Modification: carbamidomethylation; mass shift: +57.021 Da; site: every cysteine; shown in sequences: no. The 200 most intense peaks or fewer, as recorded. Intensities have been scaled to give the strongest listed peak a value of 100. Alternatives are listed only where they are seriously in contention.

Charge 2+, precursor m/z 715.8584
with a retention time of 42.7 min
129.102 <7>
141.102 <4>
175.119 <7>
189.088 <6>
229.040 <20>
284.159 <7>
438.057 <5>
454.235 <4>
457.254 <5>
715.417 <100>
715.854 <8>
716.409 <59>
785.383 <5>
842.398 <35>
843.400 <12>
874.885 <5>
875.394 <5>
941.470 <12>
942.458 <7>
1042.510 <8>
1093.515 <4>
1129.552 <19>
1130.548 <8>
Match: TSISTVGTSTSAYR
Probability: 0.99
Modifications: none; Molecular formula: C59H99N17O24; Theoretical neutral mass: 1429.7049 Da; Precursor mass error: -1.8 ppm; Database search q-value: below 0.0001; Measured neutral mass: 1429.702 Da; Order not shown by the fragments: T1-S2, T8-Y13
Labelled peaks: y1 +R 175.12, y7 785.38, y8 +G 842.40, y9 +V 941.47, y10 +T 1042.51, y11 +S 1129.55, b2 +TS 189.09, b3-H2O 284.16, y8 isotope 843.40, y11 isotope 1130.55

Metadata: The sample is from Homo sapiens. Digestion enzyme: trypsin. Acquisition: HCD on Orbitrap Eclipse.